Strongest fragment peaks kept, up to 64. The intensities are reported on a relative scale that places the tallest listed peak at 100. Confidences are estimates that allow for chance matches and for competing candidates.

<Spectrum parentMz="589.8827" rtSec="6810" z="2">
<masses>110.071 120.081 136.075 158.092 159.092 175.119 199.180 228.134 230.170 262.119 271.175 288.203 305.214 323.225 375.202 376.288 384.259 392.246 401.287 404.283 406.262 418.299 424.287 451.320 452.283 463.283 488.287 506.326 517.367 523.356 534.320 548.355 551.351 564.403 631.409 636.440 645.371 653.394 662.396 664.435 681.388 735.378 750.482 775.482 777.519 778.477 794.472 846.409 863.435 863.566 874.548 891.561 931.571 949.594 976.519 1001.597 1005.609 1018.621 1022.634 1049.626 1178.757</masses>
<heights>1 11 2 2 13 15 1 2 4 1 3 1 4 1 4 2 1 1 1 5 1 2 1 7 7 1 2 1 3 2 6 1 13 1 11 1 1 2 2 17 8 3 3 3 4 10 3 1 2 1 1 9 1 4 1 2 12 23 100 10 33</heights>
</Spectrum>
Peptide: (tmtpro)-VLNFLIR
Est. probability: 50%
Other possibilities: (tmtpro)-VLNFLLR - 50%
Mass alone cannot separate the I and L versions.
Measured neutral mass: 1177.751 Da
Marked peaks (top candidate): prec (1178.757), y1 (175.119), b3 (631.409), imm. F (120.081), b4 (778.477), b5 (891.561), b1 (404.283), whole tag (305.214), int LNF (375.202), y6 (775.482), b2 (517.367), y2-NH3 (271.175), a4 (750.482), y1-NH3 (158.092), a1 (376.288), int LNFL (488.287), y5 (662.396), y4 (548.355), y5-NH3 (645.371), y2 (288.203), y3-NH3 (384.259), a5 (863.566), y3 (401.287)
Apparently also in the isolation window: (tmtpro)-TGAFLLQGFIQDR (3+), giving b2 (463.283), b3 (534.320), b4 (681.388), y6 (735.378), b5 (794.472), y7 (863.435), y8 (976.519)

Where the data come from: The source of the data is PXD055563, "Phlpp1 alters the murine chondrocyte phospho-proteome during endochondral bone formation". The analysed material came from Mus musculus. The sample: material: chondrocytes; extract: total protein (unenriched); fraction: 06. The proteins underwent trypsin digestion. MS/MS acquired on Orbitrap Fusion Lumos.